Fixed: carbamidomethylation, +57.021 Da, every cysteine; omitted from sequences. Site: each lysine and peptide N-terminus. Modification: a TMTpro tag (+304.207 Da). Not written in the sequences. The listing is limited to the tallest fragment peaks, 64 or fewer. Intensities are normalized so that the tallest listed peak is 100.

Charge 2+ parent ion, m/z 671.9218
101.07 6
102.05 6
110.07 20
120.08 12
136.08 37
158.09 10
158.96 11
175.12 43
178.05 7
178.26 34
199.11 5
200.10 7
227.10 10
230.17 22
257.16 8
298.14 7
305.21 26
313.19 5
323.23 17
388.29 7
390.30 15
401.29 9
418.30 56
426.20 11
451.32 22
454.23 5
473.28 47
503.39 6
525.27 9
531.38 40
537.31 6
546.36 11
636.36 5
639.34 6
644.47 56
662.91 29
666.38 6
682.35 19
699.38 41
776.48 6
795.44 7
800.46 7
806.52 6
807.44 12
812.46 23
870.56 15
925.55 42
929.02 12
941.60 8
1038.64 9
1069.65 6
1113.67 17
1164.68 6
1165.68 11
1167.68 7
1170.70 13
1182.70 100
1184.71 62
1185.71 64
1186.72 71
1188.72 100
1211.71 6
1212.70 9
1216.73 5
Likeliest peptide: LILPEAQVR (confidence 99%)
Mods: only the fixed ones
Theoretical neutral mass: 1341.8305 Da
Cleavages seen: 7 of 8
Protein's organism: Mus musculus
Neutral mass: 1341.829 Da
Order not shown by the fragments: P4-E5
Peak identities: 101.07 imm. Q, 102.05 imm. E, 158.09 y1-NH3, 175.12 y1, 257.16 y2-NH3, 298.14 int(PEA), 305.21 intact tag, 390.30 a1, 418.30 b1, 426.20 int(PEAQ), 473.28 y4, 503.39 a2, 525.27 int(PEAQV), 531.38 b2, 644.47 b3, 662.91 precursor-H2O 2+, 682.35 y6-NH3, 699.38 y6, 795.44 y7-NH3, 812.46 y7, 870.56 b5, 925.55 y8, 941.60 b6, 1069.65 b7

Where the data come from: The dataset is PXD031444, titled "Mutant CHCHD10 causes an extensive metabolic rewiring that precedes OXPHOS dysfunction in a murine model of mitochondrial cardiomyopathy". Species sampled: Mus musculus. The sample: material: heart. Cleavage enzyme: trypsin. Instrument: Orbitrap Fusion Lumos, HCD.